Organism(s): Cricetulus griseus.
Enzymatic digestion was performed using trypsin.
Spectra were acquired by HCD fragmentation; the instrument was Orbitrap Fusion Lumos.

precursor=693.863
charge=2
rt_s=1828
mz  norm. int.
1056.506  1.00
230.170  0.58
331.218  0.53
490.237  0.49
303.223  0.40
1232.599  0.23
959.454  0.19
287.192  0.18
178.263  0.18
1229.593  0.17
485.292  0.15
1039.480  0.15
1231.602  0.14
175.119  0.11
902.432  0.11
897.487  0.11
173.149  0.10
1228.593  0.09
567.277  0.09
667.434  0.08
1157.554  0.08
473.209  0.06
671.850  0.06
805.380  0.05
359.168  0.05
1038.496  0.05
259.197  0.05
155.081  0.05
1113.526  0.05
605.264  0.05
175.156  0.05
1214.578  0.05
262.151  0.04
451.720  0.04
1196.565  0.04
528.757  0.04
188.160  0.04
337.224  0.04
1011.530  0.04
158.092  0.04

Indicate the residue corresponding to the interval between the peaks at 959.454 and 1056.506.
With a residue mass of 97.053, proline (P) matches the gap of 97.052.

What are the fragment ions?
{"y1": 175.119, "y2": 262.151, "y4": 490.237, "y5": 605.264, "y7": 805.380, "y8": 902.432, "y8^2": 451.720, "y9": 959.454, "y10": 1056.506, "y10^2": 528.757, "b1": 331.218, "b3": 485.292, "b7": 897.487, "b8": 1011.530, "y1-17": 158.092, "y3-17": 359.168, "y4-17": 473.209, "y10-18": 1038.496, "y10-17": 1039.480, "a1": 303.223, "internal PG": 155.081, "internal PGPLSD": 567.277, "whole tag": 230.170}

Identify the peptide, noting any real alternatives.
[TMT6plex]-TPGPLSDNNSR (very high)

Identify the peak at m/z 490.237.
mz=490.237; ion=y4; description=the last 4 residues (NNSR), charge 1+

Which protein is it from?
VPS26 retromer complex component B (Vps26b, G3GTV9), residues 325 to 335.

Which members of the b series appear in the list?
b1, b3, b7 and b8.